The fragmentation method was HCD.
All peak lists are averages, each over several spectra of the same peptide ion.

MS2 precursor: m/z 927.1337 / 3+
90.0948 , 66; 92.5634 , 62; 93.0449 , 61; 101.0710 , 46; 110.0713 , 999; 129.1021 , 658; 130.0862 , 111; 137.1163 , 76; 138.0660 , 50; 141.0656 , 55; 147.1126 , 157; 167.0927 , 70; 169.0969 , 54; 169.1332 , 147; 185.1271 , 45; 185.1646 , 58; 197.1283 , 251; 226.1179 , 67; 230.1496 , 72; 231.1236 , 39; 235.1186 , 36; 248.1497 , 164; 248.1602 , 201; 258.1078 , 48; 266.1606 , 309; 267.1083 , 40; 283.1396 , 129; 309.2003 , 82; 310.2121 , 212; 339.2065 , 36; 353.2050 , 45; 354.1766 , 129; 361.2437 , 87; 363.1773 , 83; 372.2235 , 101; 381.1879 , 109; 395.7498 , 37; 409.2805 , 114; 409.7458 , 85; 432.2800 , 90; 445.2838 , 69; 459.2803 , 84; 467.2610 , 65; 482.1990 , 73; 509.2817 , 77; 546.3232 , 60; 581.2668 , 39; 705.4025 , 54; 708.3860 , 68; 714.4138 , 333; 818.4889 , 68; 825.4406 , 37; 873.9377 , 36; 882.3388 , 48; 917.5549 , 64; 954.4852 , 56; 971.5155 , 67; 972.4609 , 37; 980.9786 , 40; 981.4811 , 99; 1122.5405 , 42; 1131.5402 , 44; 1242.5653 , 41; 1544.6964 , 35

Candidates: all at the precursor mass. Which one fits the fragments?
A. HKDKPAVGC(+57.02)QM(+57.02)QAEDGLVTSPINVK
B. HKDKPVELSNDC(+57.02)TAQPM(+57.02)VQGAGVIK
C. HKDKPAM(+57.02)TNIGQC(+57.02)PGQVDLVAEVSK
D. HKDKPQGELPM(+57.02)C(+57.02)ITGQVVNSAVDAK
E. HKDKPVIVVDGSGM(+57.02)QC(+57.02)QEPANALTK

E

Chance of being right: 0.90
Other contenders: HKDKPVIVVD(+57.02)GSGMQC(+57.02)QEPANALTK 0.05
Annotation for the leading candidate:
y(1): 147.1126
y(2): 248.1602
y(3): 361.2437
y(4): 432.2800
y(5): 546.3232
y(7): 714.4138
y(9): 971.5155
y(10): 1131.5402
b(2): 266.1606
b(3): 381.1879
b(4): 509.2817
b(6): 705.4025
b(6)^2: 353.2050
b(7): 818.4889
b(7)^2: 409.7458
b(8): 917.5549
b(8)^2: 459.2803
y(1)-H2O: 129.1021
y(1)-NH3: 130.0862
y(2)-H2O: 230.1496
y(8)-H2O: 825.4406
y(9)-NH3: 954.4852
y(11)-NH3: 1242.5653
b(2)-H2O: 248.1497
b(3)-H2O: 363.1773
PA internal: 169.0969
PV-CO internal: 169.1332
AL internal: 185.1271
PV internal: 197.1283
QE internal: 258.1078
PAN internal: 283.1396
PVI internal: 310.2121
PANA internal: 354.1766
KDK internal: 372.2235
PVIV internal: 409.2805
PANAL internal: 467.2610
immonium Q: 101.0710
immonium H: 110.0713